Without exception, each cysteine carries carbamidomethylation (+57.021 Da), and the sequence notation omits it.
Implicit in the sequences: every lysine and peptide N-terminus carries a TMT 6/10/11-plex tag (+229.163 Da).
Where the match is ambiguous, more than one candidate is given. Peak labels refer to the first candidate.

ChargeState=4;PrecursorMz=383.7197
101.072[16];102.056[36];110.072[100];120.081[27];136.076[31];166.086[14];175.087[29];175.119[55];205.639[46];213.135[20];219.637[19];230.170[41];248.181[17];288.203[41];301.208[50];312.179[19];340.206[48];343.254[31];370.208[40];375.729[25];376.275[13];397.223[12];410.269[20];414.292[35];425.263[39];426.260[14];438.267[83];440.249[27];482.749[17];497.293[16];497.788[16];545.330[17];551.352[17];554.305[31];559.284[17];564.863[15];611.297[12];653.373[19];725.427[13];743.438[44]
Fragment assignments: y(1) +R (175.12), y(2) +L (288.20), y(3) +H (425.26), y(3) 2+ (213.14), y(4) +E (554.31), y(5) +V (653.37), b(1) +A (301.21), b(2) +H (438.27), b(2) 2+ (219.64), b(3) +L (551.35), b(4) 2+ +Q (340.21), b(5) 2+ +A (375.73), b(6) 2+ +E (440.25), y(8)-NH3 2+ (482.75), a(2) (410.27), immonium Q (101.07), immonium E (102.06), immonium H (110.07), cleaved tag (230.17)
ID: AHLQAEVEHLR
Probability correct: 0.99
Modified residues: only the fixed ones; Calculated monoisotopic mass: 1530.8470 Da; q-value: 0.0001; Measured neutral mass: 1530.850 Da

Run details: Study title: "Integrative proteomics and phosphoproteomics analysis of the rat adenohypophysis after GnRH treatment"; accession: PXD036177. Sample: Rattus norvegicus. Sample details: material: adenohypophysis; multiplexed conditions: negative control and GnRH (gonadorelin) treated. Cleaved with trypsin. How were the spectra acquired? On Q Exactive HF, using HCD.